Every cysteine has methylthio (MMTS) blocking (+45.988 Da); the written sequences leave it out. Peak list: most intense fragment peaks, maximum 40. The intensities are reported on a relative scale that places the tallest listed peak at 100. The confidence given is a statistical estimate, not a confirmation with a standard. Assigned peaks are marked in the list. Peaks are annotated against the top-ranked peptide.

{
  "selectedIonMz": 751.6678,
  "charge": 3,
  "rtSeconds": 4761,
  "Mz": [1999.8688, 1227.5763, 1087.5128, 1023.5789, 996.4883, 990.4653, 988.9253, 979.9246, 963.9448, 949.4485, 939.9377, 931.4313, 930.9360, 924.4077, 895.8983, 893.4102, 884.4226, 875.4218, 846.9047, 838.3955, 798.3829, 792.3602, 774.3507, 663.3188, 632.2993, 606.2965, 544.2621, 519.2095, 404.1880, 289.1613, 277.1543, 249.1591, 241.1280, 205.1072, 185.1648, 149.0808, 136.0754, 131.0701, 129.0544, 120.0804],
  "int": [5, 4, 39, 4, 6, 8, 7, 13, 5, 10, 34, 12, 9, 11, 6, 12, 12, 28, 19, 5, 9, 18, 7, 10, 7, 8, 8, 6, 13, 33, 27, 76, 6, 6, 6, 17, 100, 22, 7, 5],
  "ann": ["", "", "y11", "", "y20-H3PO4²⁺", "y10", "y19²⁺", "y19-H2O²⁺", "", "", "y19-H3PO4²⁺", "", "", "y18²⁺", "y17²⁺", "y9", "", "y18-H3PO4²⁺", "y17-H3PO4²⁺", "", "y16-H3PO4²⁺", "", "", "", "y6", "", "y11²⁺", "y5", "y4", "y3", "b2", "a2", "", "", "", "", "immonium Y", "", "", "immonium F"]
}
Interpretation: YLEGPPARDS(ph)PPGGFIDDGGR
Estimated confidence: very likely, 90%
PTMs: phosphorylation on S10; Elemental formula: C95H142N27O35P; Precursor error: -3.7 ppm; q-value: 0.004; Measured neutral mass: 2251.982 Da; Residues the ladder does not order: Y1-L2, P5-S10, G13-F15, G19-R21

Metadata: The sample under study is from Marchantia polymorpha. Proteins were proteolysed with trypsin. Fragmentation: HCD; instrument: Orbitrap Exploris 480.